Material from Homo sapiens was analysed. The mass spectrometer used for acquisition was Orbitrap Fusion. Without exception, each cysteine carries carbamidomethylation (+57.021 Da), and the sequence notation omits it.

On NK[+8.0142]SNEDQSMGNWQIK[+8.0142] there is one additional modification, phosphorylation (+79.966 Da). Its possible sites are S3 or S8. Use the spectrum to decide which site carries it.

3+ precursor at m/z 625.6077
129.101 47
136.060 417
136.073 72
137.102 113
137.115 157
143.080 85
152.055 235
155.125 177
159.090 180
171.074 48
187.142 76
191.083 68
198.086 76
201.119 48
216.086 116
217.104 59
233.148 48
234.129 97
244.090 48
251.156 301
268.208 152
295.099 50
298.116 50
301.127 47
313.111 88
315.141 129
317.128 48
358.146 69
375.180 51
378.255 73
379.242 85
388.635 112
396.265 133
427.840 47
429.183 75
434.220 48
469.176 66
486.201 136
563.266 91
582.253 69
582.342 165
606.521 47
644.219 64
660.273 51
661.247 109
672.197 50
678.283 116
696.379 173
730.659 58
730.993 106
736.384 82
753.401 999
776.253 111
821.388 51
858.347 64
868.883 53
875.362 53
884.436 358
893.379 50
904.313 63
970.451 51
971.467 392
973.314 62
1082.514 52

A modification at S3 accounts for b6^2+ at 388.635, b6 at 776.253 and y8 at 971.467, whereas one at S8 does not. The modified residue is S3: NK[+8.0142]S[+79.9663]NEDQSMGNWQIK[+8.0142].

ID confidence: near certain
Annotation:
| m/z | ion |
|---|---|
| 753.40 | y6 |
| 971.47 | y8 |
| 884.44 | y7 |
| 251.16 | b2 |
| 159.09 | imm(W) |
| 155.13 | y1 |
| 696.38 | y5 |
| 582.34 | y4 |
| 137.12 | y1-H2O |
| 268.21 | y2 |
| 486.20 | GNWQ internal |
| 396.27 | y3 |
| 315.14 | WQ internal |
| 678.28 | b6-H3PO4 |
| 388.64 | b6^2+ |
| 776.25 | b6 |
| 661.25 | b5 |
| 234.13 | b2-NH3 |
| 563.27 | b5-H3PO4 |
| 379.24 | y3-NH3 |
| 736.38 | y6-NH3 |
| 429.18 | NWQ internal |
| 378.26 | y3-H2O |
| 358.15 | GNW internal |
| 644.22 | b5-NH3 |
| 904.31 | b7 |
| 1082.51 | y9-NH3 |
| 893.38 | b8-H3PO4 |
| 244.09 | NE internal |
| 434.22 | b4-H3PO4 |
| 233.15 | b2-H2O |
| 301.13 | NW internal |